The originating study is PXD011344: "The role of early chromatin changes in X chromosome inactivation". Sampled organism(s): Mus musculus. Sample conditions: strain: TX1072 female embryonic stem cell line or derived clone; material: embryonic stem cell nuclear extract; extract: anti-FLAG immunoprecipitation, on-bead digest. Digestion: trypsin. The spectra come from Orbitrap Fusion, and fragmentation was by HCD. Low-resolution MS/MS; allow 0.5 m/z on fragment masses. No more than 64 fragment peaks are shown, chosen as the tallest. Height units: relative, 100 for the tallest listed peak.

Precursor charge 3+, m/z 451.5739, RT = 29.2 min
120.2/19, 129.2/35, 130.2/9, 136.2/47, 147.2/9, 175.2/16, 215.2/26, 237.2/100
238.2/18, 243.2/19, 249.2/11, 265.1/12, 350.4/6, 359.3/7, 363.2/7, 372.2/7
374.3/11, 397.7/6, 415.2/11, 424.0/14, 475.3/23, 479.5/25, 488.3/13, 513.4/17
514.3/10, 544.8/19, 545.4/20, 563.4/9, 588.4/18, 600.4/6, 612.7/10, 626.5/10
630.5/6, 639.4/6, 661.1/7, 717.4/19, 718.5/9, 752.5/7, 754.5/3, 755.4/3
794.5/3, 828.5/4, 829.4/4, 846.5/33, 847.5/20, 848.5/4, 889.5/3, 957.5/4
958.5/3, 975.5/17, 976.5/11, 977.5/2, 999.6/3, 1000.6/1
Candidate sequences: {"TYLEEELTKAR": "secure"}
PTMs: none
Monoisotopic mass: 1351.6983 Da
Explained intensity: 60%
Bonds covered: 9 of 10
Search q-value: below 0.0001
Measured neutral mass: 1351.700 Da
Order taken from the database: K9-A10
Interpreted peaks: a2 at 237.2, imm Y at 136.2, y7 at 846.5, y8-H2O 2+ at 479.5, y4 at 475.3, y7 13C at 847.5, y9 2+ at 544.8, y6 at 717.4, y5 at 588.4, y8 at 975.5, y1 at 175.2, y7 2+ at 424.0, y8 2+ at 488.3, b2 at 265.1, y7-NH3 2+ or y7-H2O 2+ at 415.2, y8 13C at 976.5, y3 at 374.3, y10 2+ at 626.5, y6 13C at 718.5, y6 2+ at 359.3, y7-H2O at 828.5, y8-H2O at 957.5